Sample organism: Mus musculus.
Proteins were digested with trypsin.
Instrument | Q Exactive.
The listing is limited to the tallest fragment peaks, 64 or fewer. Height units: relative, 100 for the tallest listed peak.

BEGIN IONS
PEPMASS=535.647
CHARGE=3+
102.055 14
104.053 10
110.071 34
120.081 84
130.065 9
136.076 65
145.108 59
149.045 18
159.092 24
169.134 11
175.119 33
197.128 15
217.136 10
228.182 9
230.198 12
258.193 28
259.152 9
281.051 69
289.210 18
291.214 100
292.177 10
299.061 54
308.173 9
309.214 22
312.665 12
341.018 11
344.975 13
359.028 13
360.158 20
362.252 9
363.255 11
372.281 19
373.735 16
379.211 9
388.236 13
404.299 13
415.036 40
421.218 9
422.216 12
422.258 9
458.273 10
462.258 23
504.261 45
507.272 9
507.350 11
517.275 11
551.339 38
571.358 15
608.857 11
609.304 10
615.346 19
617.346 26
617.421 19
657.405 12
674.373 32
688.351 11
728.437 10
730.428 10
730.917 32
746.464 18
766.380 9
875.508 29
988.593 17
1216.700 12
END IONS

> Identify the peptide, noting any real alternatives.
[iTRAQ4plex]-LMDLLEEGLK[iTRAQ4plex]R, high, 99%

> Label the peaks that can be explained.
  175.119 y1
  617.421 y4
  309.214 y4^2+
  746.464 y5
  373.735 y5^2+
  875.508 y6
  988.593 y7
  551.339 y8^2+
  1216.700 y9
  608.857 y9^2+
  674.373 y10^2+
  258.193 b1
  504.261 b3
  617.346 b4
  730.428 b5
  230.198 a1
  360.158 internal MDL
  102.055 E immonium
  104.053 M immonium
  145.108 tag ion

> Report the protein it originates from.
Arginine--tRNA ligase, cytoplasmic (Rars1, Q9D0I9), residues 462 to 472.

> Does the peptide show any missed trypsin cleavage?
1, C-terminal to K10.

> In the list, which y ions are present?
y1, y4, y5, y6, y7, y8, y9 and y10.

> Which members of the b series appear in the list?
b1, b3, b4 and b5.